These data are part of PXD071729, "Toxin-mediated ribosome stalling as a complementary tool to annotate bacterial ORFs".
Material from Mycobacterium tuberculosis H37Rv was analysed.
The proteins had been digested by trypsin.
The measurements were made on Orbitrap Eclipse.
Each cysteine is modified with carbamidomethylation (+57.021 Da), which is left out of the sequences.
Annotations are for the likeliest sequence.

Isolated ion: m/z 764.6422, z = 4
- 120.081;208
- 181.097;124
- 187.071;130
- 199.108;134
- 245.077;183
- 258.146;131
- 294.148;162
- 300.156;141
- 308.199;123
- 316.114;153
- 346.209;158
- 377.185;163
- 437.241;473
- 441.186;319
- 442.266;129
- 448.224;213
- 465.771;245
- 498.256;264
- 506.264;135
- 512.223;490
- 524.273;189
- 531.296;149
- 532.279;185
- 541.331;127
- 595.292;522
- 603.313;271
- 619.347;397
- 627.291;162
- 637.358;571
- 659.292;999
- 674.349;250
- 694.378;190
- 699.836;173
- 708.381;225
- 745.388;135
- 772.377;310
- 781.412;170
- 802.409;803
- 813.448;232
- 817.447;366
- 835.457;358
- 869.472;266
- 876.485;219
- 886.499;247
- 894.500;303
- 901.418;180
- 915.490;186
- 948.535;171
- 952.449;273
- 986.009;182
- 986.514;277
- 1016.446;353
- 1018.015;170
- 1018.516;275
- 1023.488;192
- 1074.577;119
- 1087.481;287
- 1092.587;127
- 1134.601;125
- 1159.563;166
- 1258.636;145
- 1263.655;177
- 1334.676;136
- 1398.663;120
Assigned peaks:
346.209	y(4)
532.279	y(6)
603.313	y(7)
674.349	y(8)
745.388	y(9)
802.409	y(10)
915.490	y(11)
1159.563	y(13)
1258.636	y(14)
442.266	b(5)
541.331	b(6)
869.472	b(9)
258.146	y(3)-NH3
Likeliest peptide: LGATVVVNDVASALDASDVVDEIGAAAADAGAK, 0.90
Monoisotopic mass: 3054.5357 Da
Precursor mass error: +1.3 ppm
Bond coverage: 12 of 32
Protein match: Hydroxyacyl-CoA dehydrogenase ChsB1 (chsB1, O53547)
Protein positions: 43-75
Observed mass: 3054.540 Da